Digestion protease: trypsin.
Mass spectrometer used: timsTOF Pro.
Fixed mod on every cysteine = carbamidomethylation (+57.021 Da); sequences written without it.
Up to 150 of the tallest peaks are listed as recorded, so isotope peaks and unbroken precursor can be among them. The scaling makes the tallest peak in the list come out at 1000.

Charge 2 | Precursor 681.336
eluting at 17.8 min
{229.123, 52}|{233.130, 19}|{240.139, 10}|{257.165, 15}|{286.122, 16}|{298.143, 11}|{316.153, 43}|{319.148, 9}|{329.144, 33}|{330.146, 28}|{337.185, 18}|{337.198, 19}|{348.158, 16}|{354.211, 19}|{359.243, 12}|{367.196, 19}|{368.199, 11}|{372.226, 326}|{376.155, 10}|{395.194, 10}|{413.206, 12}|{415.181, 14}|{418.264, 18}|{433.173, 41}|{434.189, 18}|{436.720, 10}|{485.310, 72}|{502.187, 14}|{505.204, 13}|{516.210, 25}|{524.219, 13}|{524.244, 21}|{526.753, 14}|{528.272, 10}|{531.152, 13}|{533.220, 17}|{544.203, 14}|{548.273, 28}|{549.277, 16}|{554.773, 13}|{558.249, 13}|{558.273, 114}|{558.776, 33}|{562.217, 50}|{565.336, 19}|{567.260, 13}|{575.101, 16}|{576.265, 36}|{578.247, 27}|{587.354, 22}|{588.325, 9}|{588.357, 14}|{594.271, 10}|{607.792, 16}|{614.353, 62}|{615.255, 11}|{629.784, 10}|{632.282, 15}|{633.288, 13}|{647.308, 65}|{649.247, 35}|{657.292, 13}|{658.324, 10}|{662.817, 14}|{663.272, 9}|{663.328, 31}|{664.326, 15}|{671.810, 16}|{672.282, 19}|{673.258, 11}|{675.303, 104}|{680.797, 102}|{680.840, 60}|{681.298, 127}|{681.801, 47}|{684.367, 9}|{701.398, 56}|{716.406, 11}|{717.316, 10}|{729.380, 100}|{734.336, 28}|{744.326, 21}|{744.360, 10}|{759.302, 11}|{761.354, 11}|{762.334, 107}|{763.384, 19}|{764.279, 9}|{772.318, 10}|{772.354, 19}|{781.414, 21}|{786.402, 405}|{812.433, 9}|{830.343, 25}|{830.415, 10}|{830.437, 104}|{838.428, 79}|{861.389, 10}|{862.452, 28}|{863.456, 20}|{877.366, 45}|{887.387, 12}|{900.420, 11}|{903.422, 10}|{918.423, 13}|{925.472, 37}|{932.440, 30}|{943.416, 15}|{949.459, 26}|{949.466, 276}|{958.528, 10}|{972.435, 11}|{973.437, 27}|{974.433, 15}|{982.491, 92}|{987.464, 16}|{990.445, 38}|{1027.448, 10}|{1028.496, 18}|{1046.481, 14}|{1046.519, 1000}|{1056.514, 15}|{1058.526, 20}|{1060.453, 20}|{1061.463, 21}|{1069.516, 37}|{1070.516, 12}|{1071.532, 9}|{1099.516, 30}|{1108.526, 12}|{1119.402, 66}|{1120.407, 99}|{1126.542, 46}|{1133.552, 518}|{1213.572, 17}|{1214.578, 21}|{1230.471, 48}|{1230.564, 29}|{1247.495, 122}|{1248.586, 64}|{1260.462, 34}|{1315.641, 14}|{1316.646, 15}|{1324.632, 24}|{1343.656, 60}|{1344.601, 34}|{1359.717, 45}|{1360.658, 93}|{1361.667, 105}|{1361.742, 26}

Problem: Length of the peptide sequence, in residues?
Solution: It has 12 residues.

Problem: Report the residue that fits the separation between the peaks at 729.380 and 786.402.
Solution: Spacing 57.022 -> glycine (G), residue mass 57.021.

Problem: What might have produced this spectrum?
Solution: LDSPYGDELPQK
P(correct): 99%

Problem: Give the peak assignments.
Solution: y9 1046.519; y10 1133.552; y7 786.402; y3 372.226; y10-H2O++ 558.273; precursor 1361.667; int(PYGDEL) 675.303; y6 729.380; y4 485.310; y11 1248.586; y5 614.353; int(PYGDE) 562.217; b8 877.366; b3 316.153; int(PYGD) 433.173; b9 990.445; b5 576.265; y10-H2O++ iso1 558.776; y8-NH3 932.440; y11-H2O 1230.564; a5 548.273; int(SPY-H2O) 330.146; y8 949.459; int(SPY) 348.158; a5 iso1 549.277; int(GDEL) 415.181; b4 413.206; b3-H2O 298.143; b9-H2O 972.435; b4-H2O 395.194

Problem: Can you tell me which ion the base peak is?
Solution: The peak at m/z 1046.519 is the ion y9, which here means the last 9 residues (PYGDELPQK), charge 1+.

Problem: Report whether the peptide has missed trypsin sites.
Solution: None.

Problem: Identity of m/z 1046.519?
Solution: m/z 1046.519 is labelled y9, which refers to the last 9 residues (PYGDELPQK), charge 1+.

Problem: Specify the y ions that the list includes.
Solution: y3, y4, y5, y6, y7, y8, y9, y10 and y11.